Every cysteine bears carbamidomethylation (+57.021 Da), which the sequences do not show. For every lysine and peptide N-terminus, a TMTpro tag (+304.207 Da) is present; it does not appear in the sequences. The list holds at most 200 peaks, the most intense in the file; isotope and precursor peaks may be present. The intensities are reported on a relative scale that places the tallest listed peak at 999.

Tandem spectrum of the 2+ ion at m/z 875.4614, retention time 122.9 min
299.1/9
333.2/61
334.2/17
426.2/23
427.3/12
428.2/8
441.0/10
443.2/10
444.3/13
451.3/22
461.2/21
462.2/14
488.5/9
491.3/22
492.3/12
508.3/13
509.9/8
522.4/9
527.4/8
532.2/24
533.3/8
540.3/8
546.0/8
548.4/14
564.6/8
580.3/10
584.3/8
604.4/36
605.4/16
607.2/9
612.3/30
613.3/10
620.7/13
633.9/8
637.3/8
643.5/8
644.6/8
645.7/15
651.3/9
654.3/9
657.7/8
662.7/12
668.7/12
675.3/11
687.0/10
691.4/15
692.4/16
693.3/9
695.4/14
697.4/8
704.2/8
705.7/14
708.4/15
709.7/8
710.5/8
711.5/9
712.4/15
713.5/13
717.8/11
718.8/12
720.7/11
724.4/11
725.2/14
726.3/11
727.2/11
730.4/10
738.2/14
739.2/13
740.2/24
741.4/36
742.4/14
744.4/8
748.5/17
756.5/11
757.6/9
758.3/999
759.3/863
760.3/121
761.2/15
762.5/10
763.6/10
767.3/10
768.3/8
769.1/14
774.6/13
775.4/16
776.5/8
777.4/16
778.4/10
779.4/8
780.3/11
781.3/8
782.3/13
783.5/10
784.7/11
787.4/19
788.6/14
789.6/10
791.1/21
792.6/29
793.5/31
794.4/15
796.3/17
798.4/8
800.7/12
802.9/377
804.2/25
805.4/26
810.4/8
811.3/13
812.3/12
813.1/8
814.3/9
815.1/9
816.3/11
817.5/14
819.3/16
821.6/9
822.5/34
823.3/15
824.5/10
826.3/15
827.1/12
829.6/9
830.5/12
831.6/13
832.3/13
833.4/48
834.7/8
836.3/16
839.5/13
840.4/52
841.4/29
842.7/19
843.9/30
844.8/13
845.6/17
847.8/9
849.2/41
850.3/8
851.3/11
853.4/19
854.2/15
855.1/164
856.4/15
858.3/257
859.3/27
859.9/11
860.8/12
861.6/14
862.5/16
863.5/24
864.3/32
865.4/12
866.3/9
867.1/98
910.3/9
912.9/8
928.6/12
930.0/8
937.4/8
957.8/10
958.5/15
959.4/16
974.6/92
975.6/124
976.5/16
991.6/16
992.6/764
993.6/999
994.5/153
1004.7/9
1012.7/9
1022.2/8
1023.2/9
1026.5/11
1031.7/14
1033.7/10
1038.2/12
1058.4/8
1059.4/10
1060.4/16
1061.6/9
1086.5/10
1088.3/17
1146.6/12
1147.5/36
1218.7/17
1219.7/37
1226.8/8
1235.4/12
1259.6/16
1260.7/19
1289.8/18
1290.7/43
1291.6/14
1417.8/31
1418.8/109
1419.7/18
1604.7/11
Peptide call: WLSTSIPEAQWQ
Confidence: 0.99
Elemental formula: C75[13C]7H121N17[15N]2O23
Share of listed intensity explained: 29%
Bonds covered: 7 of 11
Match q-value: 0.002
From protein: Fatty acid synthase (Fasn, P12785)
Residues: 712-723
Taxon: Rattus norvegicus
Neutral mass: 1748.908 Da
Peptide ends: one end was not made by the enzyme
Stretches of unproven order: S3-T4, S5-I6, P7-E8, W11-Q12
Peak labels:
y2: 333.2
y3: 461.2
b1: 491.3
y4: 532.2
y4 isotope: 533.3
b2: 604.4
b2 isotope: 605.4
y6-H2O: 740.2
y6-NH3: 741.4
y6-NH3 isotope: 742.4
y6: 758.3
b4: 792.6
b6-H2O: 974.6
b6-NH3: 975.6
b6-NH3 isotope: 976.5
b6: 992.6
b10: 1417.8

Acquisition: Organism: Rattus norvegicus. Sample details: strain: Sprague Dawley; material: supraoptic nucleus (neuronal cell bodies); group: treatments mixed within TMT plex: control and 48 h water deprivation; fraction: 13. The protein sample was treated with trypsin for digestion. Instrument and fragmentation method: Orbitrap Fusion Lumos, CID. MS2 resolution: low (0.5 m/z tolerance).